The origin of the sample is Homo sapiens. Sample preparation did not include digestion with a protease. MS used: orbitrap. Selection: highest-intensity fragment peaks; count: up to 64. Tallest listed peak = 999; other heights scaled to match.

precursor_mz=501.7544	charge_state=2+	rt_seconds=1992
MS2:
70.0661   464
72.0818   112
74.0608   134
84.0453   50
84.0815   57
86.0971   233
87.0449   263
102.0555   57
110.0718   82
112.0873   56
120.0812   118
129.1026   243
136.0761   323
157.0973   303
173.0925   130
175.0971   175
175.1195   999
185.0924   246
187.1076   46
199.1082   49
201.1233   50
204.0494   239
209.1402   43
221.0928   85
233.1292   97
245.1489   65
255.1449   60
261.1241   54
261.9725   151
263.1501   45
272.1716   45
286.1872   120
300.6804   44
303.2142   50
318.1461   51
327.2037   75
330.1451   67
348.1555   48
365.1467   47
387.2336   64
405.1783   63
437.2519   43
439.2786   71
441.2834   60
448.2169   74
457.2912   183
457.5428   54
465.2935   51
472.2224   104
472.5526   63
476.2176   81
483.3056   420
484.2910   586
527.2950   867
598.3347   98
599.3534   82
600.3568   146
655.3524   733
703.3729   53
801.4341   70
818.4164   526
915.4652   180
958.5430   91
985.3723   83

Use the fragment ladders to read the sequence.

Precursor at m/z 501.7544 and 2+, hence neutral mass 1001.494 Da.

y ions in order from the C-terminus, measured from water plus a proton (19.018):
y1 175.1195: +156.1017 = R
y2 272.1716: +97.0521 = P
y(n) 527.2950: +255.1234 = an unresolved gap
y(n) 598.3347: +71.0397 = A
y(n) 655.3524: +57.0177 = G
y(n) 818.4164: +163.0640 = Y
y(n) 915.4652: +97.0488 = P
Last y -> MH+ (whole peptide): 87.04 = S

Here is the b series, read from the N-terminus and starting from a proton (1.007):
b2 185.0924: +184.0851 = a gap (could be P + S, in either order)
b3 348.1555: +163.0631 = Y
b4 405.1783: +57.0228 = G
b5 476.2176: +71.0393 = A

The steps fix SPYGA<255.1234>PR, where a mass stands for residues that they leave open.

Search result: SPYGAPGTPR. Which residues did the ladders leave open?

255.1234 Da is PGT, whose residues add up to 255.122.
Whole peptide: calculated 1001.493 Da, measured 1001.494.

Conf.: confident, 99%
Explained peaks: 175.1195 y1, 272.1716 y2, 527.2950 y5, 598.3347 y6, 655.3524 y7, 818.4164 y8, 915.4652 y9, 185.0924 b2, 348.1555 b3, 405.1783 b4, 476.2176 b5, 255.1449 y2-NH3, 330.1451 b3-H2O, 157.0973 a2, 448.2169 a5, 199.1082 TP internal, 221.0928 YG internal, 233.1292 PY-CO internal, 261.1241 PY internal, 318.1461 PYG internal, 70.0661 Imm-P, 74.0608 Imm-T, 112.0873 Imm-R-NH3, 136.0761 Imm-Y